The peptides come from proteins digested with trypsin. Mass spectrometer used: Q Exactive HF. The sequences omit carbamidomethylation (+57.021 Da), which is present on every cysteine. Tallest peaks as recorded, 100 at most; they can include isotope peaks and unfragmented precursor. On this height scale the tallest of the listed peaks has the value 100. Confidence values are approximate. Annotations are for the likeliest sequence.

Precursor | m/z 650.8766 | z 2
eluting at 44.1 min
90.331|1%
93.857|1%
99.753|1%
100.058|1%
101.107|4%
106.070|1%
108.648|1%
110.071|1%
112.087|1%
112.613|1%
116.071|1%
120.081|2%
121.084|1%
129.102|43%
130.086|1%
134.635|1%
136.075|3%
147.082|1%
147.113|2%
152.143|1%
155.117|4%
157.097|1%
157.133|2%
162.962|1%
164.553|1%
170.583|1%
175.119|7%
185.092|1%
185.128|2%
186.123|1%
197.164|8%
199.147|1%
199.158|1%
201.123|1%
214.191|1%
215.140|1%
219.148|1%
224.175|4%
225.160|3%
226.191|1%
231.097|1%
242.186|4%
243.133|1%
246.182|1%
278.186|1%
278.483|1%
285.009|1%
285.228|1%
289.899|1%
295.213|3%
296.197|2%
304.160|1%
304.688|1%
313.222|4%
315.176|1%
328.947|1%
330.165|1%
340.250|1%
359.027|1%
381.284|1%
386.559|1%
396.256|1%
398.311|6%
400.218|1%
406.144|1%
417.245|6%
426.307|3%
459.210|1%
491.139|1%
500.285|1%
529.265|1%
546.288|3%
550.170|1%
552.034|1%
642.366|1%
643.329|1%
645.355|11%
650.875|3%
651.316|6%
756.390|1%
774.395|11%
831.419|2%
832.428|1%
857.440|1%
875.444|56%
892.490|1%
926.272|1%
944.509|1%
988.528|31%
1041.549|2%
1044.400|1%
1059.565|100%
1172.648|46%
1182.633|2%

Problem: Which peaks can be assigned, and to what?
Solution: a1 101.107; R-NH3 immonium 112.087; internal LA-CO 157.133; y1 175.119; internal LA 185.128; a2 214.191; internal IT 215.140; b2-H2O 224.175; b2-NH3 225.160; internal TE 231.097; b2 242.186; internal EL 243.133; a3 285.228; b3-H2O 295.213; b3-NH3 296.197; y2 304.160; b3 313.222; internal TEV 330.165; a4 398.311; y3-NH3 400.218; y3 417.245; b4 426.307; internal TEVE 459.210; y4-NH3 529.265; y4 546.288; prec-NH3 2+ 642.366; y5 645.355; prec 2+ 650.875; y6-H2O 756.390; y6 774.395; y7-H2O 857.440; y7 875.444; y8 988.528; y9-H2O 1041.549; y9 1059.565; y10 1172.648

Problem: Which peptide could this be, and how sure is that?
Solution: KLAITEVELER
Assignment confidence: confident, 99%

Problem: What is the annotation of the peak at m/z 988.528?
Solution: What appears at m/z 988.528 is y8, namely the last 8 residues (ITEVELER), charge 1+.

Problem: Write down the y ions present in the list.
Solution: y1, y2, y3, y4, y5, y6, y7, y8, y9 and y10.